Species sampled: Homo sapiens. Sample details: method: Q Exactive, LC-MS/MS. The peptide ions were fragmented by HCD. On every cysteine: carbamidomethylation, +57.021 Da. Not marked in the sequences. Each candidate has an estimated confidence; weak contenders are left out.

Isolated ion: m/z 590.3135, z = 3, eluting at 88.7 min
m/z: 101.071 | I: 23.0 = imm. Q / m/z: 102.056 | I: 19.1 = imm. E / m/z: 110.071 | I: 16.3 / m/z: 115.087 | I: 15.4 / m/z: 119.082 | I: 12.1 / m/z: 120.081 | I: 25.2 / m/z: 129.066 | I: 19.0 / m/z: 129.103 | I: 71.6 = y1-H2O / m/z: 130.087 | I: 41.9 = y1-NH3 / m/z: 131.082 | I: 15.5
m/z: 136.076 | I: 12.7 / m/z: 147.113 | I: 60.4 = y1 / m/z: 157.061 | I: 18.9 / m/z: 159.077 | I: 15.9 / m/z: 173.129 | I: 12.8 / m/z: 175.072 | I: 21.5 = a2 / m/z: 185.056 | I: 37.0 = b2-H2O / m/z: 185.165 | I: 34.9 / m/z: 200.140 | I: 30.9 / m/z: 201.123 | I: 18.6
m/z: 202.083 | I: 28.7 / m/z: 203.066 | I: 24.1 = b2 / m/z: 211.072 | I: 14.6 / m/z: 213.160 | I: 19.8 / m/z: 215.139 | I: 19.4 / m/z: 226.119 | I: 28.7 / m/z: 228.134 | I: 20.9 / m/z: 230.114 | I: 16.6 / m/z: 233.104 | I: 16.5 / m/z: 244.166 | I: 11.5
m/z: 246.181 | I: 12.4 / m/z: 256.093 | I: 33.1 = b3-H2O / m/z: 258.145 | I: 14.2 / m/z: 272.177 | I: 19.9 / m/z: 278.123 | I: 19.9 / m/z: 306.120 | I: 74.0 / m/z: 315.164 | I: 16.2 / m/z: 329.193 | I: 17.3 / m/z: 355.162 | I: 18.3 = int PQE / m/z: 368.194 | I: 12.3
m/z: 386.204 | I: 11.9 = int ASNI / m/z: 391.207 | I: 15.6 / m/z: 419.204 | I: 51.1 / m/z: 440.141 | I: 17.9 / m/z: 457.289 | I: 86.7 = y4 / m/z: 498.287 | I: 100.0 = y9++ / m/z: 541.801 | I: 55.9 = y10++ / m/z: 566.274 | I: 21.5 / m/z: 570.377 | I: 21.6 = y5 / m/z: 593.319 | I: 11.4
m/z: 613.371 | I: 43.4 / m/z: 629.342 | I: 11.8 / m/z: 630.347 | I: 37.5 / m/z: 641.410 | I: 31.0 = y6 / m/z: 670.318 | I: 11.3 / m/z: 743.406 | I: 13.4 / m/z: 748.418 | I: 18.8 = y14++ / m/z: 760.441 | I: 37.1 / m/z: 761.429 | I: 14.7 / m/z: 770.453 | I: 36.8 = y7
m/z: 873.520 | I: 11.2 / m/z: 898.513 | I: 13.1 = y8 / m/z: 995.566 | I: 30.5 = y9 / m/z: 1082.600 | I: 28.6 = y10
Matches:
* N(+0.98)SASNIVSPQEALPGRK, very high
Formula: C74H125N23O27
Monoisotopic mass: 1767.9115 Da
Precursor mass error: +4.0 ppm
Intensity explained: 46%
Backbone bonds with an ion: 10 of 16
From protein: Mitochondrial peptide methionine sulfoxide reductase (MSRA, Q9UJ68)
Residues: 25-41
Species: Homo sapiens
Precursor neutral mass: 1767.919 Da